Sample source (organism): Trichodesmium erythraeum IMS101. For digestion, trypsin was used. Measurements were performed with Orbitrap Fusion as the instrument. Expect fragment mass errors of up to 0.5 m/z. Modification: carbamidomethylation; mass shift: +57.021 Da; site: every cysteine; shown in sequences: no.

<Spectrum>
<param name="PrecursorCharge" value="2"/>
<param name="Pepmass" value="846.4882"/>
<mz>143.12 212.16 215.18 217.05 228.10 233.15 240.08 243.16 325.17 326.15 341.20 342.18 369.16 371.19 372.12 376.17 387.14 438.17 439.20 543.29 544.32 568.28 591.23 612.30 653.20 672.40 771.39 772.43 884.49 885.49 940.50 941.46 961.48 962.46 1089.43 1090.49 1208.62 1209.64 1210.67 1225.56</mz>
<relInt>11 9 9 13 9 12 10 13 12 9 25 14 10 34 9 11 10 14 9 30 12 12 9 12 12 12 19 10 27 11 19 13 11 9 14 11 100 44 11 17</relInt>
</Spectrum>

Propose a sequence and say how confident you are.
IEQLPNILVEPALSR - almost certain

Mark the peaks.
y5 = 543.29, y6 +E = 672.40, y7 +V = 771.39, y8 +L = 884.49, y11 +PNI = 1208.62, b2 +IE = 243.16, b3 +Q = 371.19, a2 = 215.18, b3 13C = 372.12, y5 13C = 544.32, y7 13C = 772.43, y8 13C = 885.49, y11 13C = 1209.64

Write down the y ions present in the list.
y5, y6, y7, y8 and y11.

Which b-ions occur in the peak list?
b2 and b3.